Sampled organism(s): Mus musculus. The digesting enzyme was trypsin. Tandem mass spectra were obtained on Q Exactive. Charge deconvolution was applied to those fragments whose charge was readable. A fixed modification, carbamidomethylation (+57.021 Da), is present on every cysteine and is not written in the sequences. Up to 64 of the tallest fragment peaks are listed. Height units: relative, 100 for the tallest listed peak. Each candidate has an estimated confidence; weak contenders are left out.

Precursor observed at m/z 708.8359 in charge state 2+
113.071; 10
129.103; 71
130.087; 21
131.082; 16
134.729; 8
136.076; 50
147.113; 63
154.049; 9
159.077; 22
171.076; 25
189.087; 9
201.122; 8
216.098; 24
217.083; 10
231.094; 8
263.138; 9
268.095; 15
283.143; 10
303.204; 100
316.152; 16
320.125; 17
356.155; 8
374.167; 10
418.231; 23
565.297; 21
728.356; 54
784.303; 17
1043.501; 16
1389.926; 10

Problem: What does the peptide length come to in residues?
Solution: Number of residues: 13.

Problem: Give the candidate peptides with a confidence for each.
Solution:
- ASNTSEVYFDGVK, probability 0.99

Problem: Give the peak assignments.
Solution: y1 at 147.113, y3 at 303.204, y4 at 418.231, y5 at 565.297, y6 at 728.356, y9 at 1043.501, b2 at 159.077, b4 at 374.167, y1-H2O at 129.103, y1-NH3 at 130.087, b4-H2O at 356.155, a2 at 131.082, TS-H2O internal at 171.076, TS internal at 189.087, NT internal at 216.098, SE internal at 217.083, VY internal at 263.138, SEV internal at 316.152, FDG internal at 320.125, Imm-Y at 136.076

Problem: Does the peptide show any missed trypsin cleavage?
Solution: It has none.

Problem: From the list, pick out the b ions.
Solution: b2 and b4.